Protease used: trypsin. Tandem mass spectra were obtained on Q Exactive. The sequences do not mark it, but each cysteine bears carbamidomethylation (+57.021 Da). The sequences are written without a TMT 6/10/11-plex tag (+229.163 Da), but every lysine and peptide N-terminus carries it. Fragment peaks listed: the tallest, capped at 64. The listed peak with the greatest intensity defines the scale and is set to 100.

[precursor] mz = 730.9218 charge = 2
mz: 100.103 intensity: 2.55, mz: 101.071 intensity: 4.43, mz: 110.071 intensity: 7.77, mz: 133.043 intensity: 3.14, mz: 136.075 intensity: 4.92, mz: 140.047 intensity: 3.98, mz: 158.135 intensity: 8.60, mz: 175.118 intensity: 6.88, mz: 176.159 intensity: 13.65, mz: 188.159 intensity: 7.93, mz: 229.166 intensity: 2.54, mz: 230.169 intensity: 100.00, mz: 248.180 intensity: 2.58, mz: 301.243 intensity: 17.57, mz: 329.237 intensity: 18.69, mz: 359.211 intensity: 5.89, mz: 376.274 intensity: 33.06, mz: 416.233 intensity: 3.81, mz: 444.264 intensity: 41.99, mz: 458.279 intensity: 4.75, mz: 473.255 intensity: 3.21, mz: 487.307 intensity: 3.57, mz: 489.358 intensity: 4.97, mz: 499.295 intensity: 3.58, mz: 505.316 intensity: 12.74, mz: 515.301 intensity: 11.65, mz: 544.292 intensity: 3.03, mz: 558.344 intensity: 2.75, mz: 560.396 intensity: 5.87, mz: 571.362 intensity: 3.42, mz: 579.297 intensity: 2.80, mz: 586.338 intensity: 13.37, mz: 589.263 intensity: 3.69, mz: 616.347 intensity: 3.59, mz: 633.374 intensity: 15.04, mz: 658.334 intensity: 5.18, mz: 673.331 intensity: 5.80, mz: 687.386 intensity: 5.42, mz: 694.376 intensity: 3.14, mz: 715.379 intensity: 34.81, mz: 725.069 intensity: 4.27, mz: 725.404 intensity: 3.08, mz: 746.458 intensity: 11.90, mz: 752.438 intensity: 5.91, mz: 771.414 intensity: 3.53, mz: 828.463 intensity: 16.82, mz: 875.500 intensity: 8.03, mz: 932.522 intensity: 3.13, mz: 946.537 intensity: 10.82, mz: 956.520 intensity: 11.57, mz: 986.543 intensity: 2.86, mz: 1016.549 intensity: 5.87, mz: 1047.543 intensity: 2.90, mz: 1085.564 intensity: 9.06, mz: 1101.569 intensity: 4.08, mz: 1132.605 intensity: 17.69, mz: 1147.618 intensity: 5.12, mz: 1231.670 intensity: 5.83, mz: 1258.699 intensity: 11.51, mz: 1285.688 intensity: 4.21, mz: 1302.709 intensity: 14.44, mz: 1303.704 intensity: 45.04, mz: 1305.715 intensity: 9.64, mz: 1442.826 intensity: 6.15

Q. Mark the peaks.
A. 376.27 = y1 +K, 505.32 = y2 +E, 633.37 = y3 +Q, 746.46 = y4 +I, 875.50 = y5 +E, 946.54 = y6 +A, 1132.61 = y8 +DA, 329.24 = b1 +V, 444.26 = b2 +D, 515.30 = b3 +A, 586.34 = b4 +A, 715.38 = b5 +E, 828.46 = b6 +I, 956.52 = b7 +Q, 1085.56 = b8 +E, 616.35 = y3-NH3, 301.24 = a1, 487.31 = a3, 558.34 = a4, 687.39 = a5, 101.07 = immonium Q, 230.17 = tag ion

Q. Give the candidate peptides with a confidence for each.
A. VDAAEIQEK
Assignment confidence: firm

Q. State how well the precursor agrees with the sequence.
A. The error is +0.2 ppm relative to the theoretical m/z of 730.9217.

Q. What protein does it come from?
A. RRM domain-containing protein (NEMVEDRAFT_v1g182102, A7RUG7), residues 201 to 209.

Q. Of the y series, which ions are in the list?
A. y1, y2, y3, y4, y5, y6 and y8.

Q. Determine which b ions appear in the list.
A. b1, b2, b3, b4, b5, b6, b7 and b8.